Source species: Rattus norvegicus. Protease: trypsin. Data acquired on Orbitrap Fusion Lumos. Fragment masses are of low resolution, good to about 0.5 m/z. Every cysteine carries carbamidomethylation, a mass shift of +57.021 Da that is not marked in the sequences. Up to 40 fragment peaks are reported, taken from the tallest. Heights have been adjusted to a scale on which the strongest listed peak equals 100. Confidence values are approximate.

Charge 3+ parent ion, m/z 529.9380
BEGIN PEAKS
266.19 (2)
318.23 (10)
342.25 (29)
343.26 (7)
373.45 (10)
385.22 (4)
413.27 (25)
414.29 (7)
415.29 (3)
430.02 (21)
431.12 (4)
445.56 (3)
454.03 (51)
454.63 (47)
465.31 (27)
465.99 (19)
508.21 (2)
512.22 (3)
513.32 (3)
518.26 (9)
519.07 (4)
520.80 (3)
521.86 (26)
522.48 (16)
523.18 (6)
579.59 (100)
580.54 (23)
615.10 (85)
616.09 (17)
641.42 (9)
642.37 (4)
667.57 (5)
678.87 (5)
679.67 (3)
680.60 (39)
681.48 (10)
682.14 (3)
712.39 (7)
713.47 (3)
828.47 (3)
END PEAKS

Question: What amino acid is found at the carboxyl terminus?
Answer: Arginine, i.e. R.

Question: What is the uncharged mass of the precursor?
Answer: First m/z − 1.00728, then × 3: 1586.792 Da.

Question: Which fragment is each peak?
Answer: 373.45 y6++, 430.02 y7++ +L, 465.31 y8++ +A, 521.86 y9++ +L, 579.59 y10++ +D, 615.10 y11++ +A, 680.60 y12++ +M, 454.03 y12+++, 641.42 b6-H2O, 712.39 b7-H2O, 518.26 a5, 413.27 b4-H2O or b8-H2O++, 642.37 b6-H2O M+1, 713.47 b7-H2O M+1

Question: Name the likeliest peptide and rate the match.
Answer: EVMADLALPMADRR
Certainty: near certain
Alternatives: none close